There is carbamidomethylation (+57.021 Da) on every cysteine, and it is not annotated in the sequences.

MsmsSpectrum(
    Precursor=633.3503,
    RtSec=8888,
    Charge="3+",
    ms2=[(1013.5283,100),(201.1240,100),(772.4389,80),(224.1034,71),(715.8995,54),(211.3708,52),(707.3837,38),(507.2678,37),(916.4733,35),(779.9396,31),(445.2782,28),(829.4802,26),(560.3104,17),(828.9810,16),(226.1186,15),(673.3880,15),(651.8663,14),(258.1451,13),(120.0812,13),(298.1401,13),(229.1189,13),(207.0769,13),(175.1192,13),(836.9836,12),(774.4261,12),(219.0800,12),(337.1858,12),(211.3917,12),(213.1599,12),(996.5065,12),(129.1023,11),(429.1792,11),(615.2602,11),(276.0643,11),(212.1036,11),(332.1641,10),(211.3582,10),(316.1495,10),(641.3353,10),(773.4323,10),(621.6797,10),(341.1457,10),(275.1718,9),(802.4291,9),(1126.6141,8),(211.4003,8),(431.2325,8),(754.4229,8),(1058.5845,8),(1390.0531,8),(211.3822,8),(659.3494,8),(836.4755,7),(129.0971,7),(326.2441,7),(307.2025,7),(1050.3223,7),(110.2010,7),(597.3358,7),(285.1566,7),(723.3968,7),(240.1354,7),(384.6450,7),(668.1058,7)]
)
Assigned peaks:
275.1718,y2 +QK
445.2782,y4 +GL
560.3104,y5 +D
673.3880,y6 +I
802.4291,y7 +E
916.4733,y8 +N
1013.5283,y9 +P
507.2678,y9++
1126.6141,y10 +L
229.1189,b2 +DL
316.1495,b3 +S
659.3494,b6 +MIV
772.4389,b7 +L
129.1023,y1-H2O
258.1451,y2-NH3
996.5065,y9-NH3
298.1401,b3-H2O
429.1792,b4-H2O
641.3353,b6-H2O
754.4229,b7-H2O
201.1240,a2
212.1036,internal PN
213.1599,internal IV
219.0800,internal SM
326.2441,internal IVL
332.1641,internal LSM
341.1457,internal PNE
431.2325,internal SMIV
Peptide call: DLSMIVLLPNEIDGLQK (0.90)
Elemental formula: C84H144N20O27S
Calculated mass: 1897.0231 Da
Backbone bonds with an ion: 11 of 16

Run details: This sample is of Homo sapiens origin. Experimental condition: material: stimulated saliva; extract: LysC and trypsin digest; method: nano-LC C18 reversed phase, Q Exactive HF, top12 DDA HCD. Fragment ions were generated by HCD.